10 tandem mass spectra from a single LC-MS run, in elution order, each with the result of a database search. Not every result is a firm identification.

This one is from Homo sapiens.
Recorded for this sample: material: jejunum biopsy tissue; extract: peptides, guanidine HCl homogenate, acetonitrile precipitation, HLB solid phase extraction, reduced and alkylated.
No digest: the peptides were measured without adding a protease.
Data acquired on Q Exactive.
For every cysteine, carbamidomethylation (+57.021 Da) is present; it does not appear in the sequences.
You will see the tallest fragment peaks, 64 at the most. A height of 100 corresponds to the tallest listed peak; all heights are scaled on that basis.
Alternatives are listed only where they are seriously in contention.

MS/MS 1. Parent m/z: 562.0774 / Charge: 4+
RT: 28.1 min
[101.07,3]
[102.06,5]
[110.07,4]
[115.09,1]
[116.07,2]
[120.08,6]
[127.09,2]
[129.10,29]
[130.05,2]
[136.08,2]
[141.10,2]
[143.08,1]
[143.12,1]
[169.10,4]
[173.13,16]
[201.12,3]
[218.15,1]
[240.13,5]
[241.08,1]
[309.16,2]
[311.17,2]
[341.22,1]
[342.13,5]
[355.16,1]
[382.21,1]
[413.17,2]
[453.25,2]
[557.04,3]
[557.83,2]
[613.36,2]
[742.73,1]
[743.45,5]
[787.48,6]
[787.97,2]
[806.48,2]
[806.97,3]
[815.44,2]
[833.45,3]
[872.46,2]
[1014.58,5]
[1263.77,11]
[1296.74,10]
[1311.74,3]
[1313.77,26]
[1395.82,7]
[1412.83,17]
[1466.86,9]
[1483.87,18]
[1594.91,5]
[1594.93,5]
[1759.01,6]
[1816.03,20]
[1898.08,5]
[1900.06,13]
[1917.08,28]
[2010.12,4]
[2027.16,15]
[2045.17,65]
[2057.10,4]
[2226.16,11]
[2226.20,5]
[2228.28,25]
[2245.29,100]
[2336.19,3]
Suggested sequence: SIKTGFQAVTGKRAQLRAKAN
Estimated probability: 90%
Mods: none
Precursor error: -0.4 ppm
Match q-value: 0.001
Protein match: Eukaryotic translation initiation factor 2 subunit 2 (EIF2S2, P20042)
Position in protein: 313-333
Annotation:
101.07 Q immonium
120.08 F immonium
173.13 a2+
201.12 b2+
557.83 precursor-NH3++++
806.48 y15++
815.44 b8-H2O+
833.45 b8+
1014.58 y19-NH3++
1296.74 y12-NH3+
1313.77 y12+
1395.82 y13-NH3+
1412.83 y13+
1466.86 y14-NH3+
1483.87 y14+
1594.91 y15-NH3+
1759.01 y16+
1816.03 y17+
1900.06 y18-NH3+
1917.08 y18+
2027.16 y19-H2O+
2045.17 y19+
2245.29 precursor+

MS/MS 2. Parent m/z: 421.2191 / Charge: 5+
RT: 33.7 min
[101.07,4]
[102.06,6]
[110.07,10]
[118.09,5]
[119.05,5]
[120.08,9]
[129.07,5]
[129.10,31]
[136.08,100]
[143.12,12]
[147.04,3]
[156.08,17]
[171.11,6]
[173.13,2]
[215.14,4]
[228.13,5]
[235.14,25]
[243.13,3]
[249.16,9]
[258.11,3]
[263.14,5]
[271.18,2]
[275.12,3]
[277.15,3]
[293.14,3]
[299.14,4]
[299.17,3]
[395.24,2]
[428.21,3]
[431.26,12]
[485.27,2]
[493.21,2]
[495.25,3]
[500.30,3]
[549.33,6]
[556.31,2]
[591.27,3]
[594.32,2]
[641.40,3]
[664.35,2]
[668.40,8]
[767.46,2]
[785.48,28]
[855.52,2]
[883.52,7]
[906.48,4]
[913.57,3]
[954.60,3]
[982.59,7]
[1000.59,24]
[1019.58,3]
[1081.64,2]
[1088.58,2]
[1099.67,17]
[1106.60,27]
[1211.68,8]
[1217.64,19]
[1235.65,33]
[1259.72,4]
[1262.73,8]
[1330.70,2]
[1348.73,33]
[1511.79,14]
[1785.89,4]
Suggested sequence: AVGAEYYLESLNKDKKHH
Estimated probability: 99%
Mods: none
Precursor error: -0.1 ppm
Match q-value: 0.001
Protein match: NADH dehydrogenase [ubiquinone] 1 beta subcomplex subunit 3 (NDUFB3, O43676)
Position in protein: 81-98
Annotation:
101.07 internal GA-CO
102.06 E immonium
110.07 H immonium
129.07 internal GA
136.08 Y immonium
143.12 a2+
156.08 y1+
171.11 b2+
215.14 internal LE-CO
228.13 b3+
243.13 internal LE
249.16 internal YL-CO
258.11 internal GAE
271.18 a4+
275.12 y2-H2O+
277.15 internal YL
293.14 y2+
299.17 b4+
428.21 b5+
549.33 y4+
591.27 b6+
664.35 y5+
1019.58 y8+
1088.58 y9-H2O+
1106.60 y9+
1217.64 y10-H2O+
1235.65 y10+
1330.70 y11-H2O+
1348.73 y11+
1511.79 y12+
1785.89 y14-H2O+

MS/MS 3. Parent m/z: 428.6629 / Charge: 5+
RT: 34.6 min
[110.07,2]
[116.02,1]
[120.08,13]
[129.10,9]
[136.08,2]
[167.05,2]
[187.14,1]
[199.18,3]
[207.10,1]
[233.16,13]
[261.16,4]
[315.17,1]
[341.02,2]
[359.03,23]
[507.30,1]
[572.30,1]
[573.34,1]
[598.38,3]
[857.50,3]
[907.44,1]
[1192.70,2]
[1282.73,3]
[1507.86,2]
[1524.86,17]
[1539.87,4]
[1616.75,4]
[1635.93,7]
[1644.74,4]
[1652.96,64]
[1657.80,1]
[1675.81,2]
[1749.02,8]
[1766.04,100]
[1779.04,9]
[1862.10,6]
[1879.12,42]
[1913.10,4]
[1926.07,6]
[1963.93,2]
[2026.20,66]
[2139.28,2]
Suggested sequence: IFIIKGLRKSNAAERRGPL
Estimated probability: 90%
Mods: none
Precursor error: -0.9 ppm
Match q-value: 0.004
Protein match: HLA class II histocompatibility antigen, DR alpha chain (HLA-DRA, P01903)
Position in protein: 236-254
Annotation:
120.08 F immonium
233.16 a2+
261.16 b2+
598.38 y5+
1524.86 y14+
1635.93 y15-NH3+
1652.96 y15+
1749.02 y16-NH3+
1766.04 y16+
1862.10 y17-NH3+
1879.12 y17+
2026.20 y18+
2139.28 precursor+

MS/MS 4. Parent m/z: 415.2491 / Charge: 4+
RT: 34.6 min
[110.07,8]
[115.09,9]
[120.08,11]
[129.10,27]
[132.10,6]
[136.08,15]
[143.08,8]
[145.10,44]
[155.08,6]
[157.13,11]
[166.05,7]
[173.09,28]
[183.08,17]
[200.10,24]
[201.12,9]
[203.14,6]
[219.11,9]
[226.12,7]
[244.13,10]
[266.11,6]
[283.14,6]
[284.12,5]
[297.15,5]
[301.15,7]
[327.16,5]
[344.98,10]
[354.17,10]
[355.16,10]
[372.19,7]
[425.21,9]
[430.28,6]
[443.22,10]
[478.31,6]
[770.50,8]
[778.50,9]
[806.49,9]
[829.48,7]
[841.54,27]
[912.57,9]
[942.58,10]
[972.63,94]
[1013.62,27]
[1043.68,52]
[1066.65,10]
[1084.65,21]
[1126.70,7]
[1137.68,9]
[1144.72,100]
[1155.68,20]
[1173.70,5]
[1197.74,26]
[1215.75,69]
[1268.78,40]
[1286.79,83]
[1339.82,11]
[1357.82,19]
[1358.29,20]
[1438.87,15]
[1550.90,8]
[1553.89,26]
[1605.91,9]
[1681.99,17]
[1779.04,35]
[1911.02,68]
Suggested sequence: AQTAAATAPRIKKFAI
Estimated probability: 99%
Mods: none
Precursor error: -0.1 ppm
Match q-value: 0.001
Protein match: Succinate dehydrogenase [ubiquinone] iron-sulfur subunit, mitochondrial (SDHB, P21912)
Position in protein: 29-44
Annotation:
115.09 internal AA-CO
120.08 F immonium
132.10 y1+
143.08 internal AA
145.10 internal TA-CO
155.08 internal TA-H2O
173.09 internal TA
183.08 b2-NH3+
200.10 b2+
203.14 y2+
219.11 internal FA
226.12 internal TAA-H2O
244.13 internal TAA
283.14 b3-H2O+
284.12 b3-NH3+
301.15 b3+
354.17 b4-H2O+
355.16 b4-NH3+
372.19 b4+
425.21 b5-H2O+
443.22 b5+
770.50 internal PRIKKF
972.63 y8+
1043.68 y9+
1126.70 y10-H2O+
1144.72 y10+
1197.74 y11-H2O+
1215.75 y11+
1268.78 y12-H2O+
1286.79 y12+
1339.82 y13-H2O+
1357.82 y13+

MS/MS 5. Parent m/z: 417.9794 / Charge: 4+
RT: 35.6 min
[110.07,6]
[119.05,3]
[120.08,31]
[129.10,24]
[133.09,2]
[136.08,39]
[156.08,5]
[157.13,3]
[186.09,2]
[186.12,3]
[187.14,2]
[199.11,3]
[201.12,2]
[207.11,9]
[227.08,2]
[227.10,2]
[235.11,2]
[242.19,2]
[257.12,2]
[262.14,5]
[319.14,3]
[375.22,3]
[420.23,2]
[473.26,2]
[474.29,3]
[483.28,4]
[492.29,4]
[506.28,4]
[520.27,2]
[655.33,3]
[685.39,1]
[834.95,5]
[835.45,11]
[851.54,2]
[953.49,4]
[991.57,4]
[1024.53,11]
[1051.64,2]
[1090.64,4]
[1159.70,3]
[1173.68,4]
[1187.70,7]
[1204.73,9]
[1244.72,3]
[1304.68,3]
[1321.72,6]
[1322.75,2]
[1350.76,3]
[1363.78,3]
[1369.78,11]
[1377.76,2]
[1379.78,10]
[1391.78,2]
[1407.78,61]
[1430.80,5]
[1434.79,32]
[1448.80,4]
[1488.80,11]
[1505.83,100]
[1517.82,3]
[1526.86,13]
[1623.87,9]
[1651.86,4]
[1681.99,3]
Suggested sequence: YAGEGLRTLVLAYKD
Estimated probability: 65%
Annotation:
136.08 Y immonium
207.11 a2+
235.11 b2+
262.14 y2+
834.95 precursor++
835.45 precursor++ 13C
1173.68 b11+
1244.72 b12+
1377.76 y12+
1407.78 b13+
1434.79 y13+
1488.80 y14-NH3+
1505.83 y14+
1517.82 b14-H2O+

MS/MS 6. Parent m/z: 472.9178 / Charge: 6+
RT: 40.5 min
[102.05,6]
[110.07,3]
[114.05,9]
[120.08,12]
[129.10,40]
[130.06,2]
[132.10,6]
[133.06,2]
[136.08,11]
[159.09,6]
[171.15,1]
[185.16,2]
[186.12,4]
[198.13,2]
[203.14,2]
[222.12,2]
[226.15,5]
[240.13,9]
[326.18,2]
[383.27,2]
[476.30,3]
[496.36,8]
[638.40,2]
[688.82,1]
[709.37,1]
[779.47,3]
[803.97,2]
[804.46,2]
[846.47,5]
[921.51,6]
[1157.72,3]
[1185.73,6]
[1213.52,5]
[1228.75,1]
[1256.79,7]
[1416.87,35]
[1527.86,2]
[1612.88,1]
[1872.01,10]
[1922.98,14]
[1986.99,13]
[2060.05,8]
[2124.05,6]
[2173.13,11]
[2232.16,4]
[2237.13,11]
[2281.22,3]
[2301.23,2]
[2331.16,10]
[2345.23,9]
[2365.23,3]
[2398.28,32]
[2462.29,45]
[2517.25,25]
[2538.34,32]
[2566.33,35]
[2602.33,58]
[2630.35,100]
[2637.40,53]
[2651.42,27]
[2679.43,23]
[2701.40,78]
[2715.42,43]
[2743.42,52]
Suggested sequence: [Acetyl]-AEKPKLHYFNARGRM[Oxidation]ESTRWLLA
Estimated probability: 95%
Mods: acetylation on the N-terminus and oxidation on M15
Precursor error: -0.8 ppm
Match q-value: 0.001
Protein match: Glutathione S-transferase A1 (GSTA1, P08263)
Position in protein: 2-24
Annotation:
102.05 E immonium
110.07 H immonium
114.05 b1+
120.08 F immonium
136.08 Y immonium
159.09 W immonium
203.14 y2+
226.15 internal KP
476.30 internal PKLH
846.47 b7+
1922.98 y16-CH4SO+
1986.99 b16+
2060.05 y17-CH4SO+
2124.05 y17+
2173.13 y18-CH4SO+
2237.13 y18+
2301.23 y19-CH4SO+
2331.16 b19+
2365.23 y19+
2398.28 y20-CH4SO+
2462.29 y20+
2517.25 b20+
2566.33 b21-CH4SO+
2602.33 a21+
2630.35 b21+
2679.43 b22-CH4SO+
2701.40 y22-H2O+
2715.42 a22+
2743.42 b22+

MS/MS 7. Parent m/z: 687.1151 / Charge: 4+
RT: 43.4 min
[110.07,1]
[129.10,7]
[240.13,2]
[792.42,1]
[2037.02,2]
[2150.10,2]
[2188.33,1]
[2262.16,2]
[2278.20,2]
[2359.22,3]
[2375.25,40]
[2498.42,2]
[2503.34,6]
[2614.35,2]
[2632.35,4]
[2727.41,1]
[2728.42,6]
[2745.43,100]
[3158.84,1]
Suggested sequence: [Acetyl]-AEKPKLHYFNARGRMESTRWLL
Estimated probability: 90%
Mods: acetylation on the N-terminus
Precursor error: -0.7 ppm
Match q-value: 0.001
Protein match: Glutathione S-transferase A1 (GSTA1, P08263)
Position in protein: 2-23
Annotation:
110.07 H immonium
792.42 y19+++
2037.02 y16+
2150.10 y17+
2278.20 y18+
2375.25 y19+
2503.34 y20+
2614.35 b21+
2745.43 precursor+

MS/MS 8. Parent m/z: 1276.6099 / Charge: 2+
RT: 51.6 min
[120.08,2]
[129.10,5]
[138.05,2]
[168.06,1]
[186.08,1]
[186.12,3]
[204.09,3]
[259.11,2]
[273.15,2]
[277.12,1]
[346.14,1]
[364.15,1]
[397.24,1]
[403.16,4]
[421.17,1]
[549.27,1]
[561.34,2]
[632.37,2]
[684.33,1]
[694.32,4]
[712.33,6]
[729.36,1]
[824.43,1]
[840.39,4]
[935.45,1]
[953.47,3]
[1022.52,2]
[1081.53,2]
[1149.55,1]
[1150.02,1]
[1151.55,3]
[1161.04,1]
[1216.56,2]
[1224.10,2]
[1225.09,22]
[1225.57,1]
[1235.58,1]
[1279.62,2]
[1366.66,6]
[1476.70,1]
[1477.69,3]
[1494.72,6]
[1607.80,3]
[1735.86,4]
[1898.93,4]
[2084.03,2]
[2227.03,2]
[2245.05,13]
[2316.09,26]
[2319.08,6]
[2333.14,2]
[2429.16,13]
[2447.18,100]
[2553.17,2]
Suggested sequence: [Acetyl]-SFSGKYQLQSQENFEAFMKAIG
Estimated probability: 90%
Mods: acetylation on the N-terminus
Precursor error: -0.0 ppm
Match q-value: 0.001
Protein match: Fatty acid-binding protein, liver (FABP1, P07148)
Position in protein: 2-23
Annotation:
120.08 F immonium
259.11 b2-H2O+
277.12 b2+
346.14 b3-H2O+
364.15 b3+
403.16 b4-H2O+
421.17 b4+
549.27 b5+
684.33 a6+
694.32 b6-H2O+
712.33 b6+
840.39 b7+
935.45 b8-H2O+
953.47 b8+
1081.53 b9+

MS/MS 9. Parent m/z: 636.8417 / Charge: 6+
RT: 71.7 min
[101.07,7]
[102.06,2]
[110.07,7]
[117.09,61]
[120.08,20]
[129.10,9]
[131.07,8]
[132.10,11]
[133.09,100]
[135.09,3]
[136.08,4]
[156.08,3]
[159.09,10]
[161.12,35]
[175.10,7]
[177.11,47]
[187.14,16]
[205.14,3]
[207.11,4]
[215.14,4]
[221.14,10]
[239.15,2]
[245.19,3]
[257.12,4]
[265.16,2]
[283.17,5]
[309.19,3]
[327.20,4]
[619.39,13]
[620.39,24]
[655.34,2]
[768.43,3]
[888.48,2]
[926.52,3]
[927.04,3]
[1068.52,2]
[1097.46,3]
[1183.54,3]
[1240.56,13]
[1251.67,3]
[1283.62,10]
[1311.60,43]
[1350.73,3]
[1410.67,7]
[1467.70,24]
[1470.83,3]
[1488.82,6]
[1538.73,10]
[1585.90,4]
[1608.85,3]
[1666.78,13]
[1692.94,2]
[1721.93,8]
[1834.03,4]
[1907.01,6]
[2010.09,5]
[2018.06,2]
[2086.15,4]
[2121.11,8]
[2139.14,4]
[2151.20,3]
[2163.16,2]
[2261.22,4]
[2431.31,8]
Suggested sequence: not identified

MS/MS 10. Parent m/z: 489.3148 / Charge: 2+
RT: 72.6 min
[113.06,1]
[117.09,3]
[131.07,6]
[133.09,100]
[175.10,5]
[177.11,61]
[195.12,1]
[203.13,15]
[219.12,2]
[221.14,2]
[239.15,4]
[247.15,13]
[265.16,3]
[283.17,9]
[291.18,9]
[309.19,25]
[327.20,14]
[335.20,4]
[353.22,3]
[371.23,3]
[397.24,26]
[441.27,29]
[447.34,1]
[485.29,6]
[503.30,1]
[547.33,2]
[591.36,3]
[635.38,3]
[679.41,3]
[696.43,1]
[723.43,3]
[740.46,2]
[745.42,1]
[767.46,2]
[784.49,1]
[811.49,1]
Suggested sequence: no confident match